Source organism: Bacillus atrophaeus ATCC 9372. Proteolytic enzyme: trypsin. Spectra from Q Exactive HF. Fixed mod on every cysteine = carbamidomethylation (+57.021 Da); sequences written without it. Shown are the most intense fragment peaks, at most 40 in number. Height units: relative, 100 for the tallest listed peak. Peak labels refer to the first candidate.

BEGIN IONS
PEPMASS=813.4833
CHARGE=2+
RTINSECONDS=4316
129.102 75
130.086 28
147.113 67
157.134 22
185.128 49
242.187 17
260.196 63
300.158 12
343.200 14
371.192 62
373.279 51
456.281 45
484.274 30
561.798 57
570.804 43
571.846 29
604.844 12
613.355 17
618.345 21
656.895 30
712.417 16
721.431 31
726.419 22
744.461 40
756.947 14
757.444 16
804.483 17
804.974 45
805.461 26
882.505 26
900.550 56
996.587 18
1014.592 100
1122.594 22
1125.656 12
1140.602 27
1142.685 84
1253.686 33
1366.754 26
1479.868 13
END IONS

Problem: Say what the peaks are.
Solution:
- 147.11: y1 +K
- 260.20: y2 +I
- 373.28: y3 +L
- 744.46: y7
- 900.55: y9 +GV
- 1014.59: y10 +N
- 1142.69: y11 +K
- 571.85: y11 2+
- 656.90: y13 2+ +GI
- 721.43: y14 2+ +E
- 756.95: y15 2+ +A
- 185.13: b2 +LA
- 371.19: b4 +EG
- 484.27: b5 +I
- 726.42: b7 +KN
- 882.51: b9 +GV
- 1140.60: b12 +GNS
- 570.80: b12 2+
- 1253.69: b13 +I
- 1366.75: b14 +L
- 1479.87: b15 +I
- 129.10: y1-H2O
- 130.09: y1-NH3
- 242.19: y2-H2O
- 996.59: y10-H2O
- 1125.66: y11-NH3
- 712.42: y14-H2O 2+
- 1122.59: b12-H2O
- 561.80: b12-H2O 2+
- 618.35: b13-H2O 2+
- 157.13: a2
- 343.20: a4
- 456.28: a5
- 804.48: parent-H2O 2+
- 804.97: parent-NH3 2+
- 757.44: y15 2+ iso1

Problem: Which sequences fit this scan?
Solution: LAEGIKNGVGNSILIK (confident, 99%)

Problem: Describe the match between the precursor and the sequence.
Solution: Using the theoretical m/z of 813.4829, one obtains an error of +0.5 ppm.